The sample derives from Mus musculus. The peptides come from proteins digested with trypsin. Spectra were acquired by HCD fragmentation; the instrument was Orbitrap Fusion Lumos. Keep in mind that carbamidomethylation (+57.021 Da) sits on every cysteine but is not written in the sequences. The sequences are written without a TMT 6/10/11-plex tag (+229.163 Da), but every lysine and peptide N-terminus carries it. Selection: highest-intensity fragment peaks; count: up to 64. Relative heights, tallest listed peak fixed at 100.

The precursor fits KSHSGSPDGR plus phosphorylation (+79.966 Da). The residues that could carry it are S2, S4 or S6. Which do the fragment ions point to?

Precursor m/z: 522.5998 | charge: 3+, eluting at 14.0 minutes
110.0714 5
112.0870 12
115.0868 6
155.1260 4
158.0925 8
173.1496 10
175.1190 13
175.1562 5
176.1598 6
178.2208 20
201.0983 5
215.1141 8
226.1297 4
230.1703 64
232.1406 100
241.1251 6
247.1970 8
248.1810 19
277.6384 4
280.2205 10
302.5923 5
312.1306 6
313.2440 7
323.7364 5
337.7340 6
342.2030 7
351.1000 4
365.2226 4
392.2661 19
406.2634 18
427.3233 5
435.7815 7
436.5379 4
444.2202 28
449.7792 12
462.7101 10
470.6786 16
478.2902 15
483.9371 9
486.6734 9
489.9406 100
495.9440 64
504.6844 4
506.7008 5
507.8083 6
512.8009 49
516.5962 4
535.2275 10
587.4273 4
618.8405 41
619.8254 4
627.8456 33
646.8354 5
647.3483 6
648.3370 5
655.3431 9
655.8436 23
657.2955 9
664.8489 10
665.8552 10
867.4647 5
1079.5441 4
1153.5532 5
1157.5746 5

The peptide is KSHSGS(ph)PDGR; the site is S6. Localization to S6 is in line with b4++ at 449.7792 and b5++ at 478.2902; localization to S4 is not. The evidence from b3++ at 406.2634, b4++ at 449.7792 and b5++ at 478.2902 fits S6 and not S2.

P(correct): 0.99
What each peak is:
- y1 +R, 175.1190
- y2 +G, 232.1406
- y4 +PD, 444.2202
- b1 +K, 587.4273
- b2++ +S, 337.7340
- b3++ +H, 406.2634
- b4++ +S, 449.7792
- b5++ +G, 478.2902
- y1-NH3, 158.0925
- y2-NH3, 215.1141
- y7-H3PO4, 657.2955
- b6-H3PO4++, 512.8009
- b8-H3PO4++, 618.8405
- b9-H3PO4++, 647.3483
- prec-H3PO4+++, 489.9406
- prec-H2O+++, 516.5962
- SHS internal, 312.1306
- immonium H, 110.0714
- immonium R-NH3, 112.0870
- intact tag, 230.1703